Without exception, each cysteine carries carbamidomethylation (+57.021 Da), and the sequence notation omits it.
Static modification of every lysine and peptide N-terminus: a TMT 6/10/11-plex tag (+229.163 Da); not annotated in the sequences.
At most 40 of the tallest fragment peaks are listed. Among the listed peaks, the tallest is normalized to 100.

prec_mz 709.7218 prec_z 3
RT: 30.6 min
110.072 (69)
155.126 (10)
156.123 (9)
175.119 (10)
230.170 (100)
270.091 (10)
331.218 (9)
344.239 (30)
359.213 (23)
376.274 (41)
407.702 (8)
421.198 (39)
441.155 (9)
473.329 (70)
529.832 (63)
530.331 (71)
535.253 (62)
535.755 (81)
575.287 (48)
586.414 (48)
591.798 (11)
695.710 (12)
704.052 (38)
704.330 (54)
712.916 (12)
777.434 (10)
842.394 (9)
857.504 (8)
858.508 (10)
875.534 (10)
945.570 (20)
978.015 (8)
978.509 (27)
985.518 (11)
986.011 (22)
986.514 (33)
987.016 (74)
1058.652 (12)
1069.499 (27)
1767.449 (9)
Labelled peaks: 110.072 = immonium H, 230.170 = cleaved tag, 331.218 = a1, 359.213 = b1, 376.274 = y1, 421.198 = b5^2, 473.329 = y2, 529.832 = y8^2, 530.331 = y8^2 iso1, 535.253 = b7^2, 535.755 = b7^2 iso1, 575.287 = b3, 591.798 = b8^2, 704.330 = b4, 857.504 = y6-NH3, 945.570 = y7, 1058.652 = y8, 1069.499 = b7
Leading candidate: ETDEHLDLAGTSRPK, very high, 99%
Modifications: only the fixed ones; Formula: C85[13C]8H153N23[15N]2O31; Precursor mass error: +2.9 ppm; Bonds covered: 8 of 14; Species: Rattus norvegicus; Measured neutral mass: 2126.144 Da; Residues the ladder does not order: T2-D3, L6-D7, A9-R13

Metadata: The sample comes from Rattus norvegicus. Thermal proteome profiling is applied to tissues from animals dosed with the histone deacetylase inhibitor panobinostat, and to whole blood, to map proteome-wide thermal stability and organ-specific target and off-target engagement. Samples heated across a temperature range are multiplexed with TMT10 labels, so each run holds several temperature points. The peptides come from proteins digested with trypsin. Peptides were fragmented with HCD and the spectra were recorded on Q Exactive.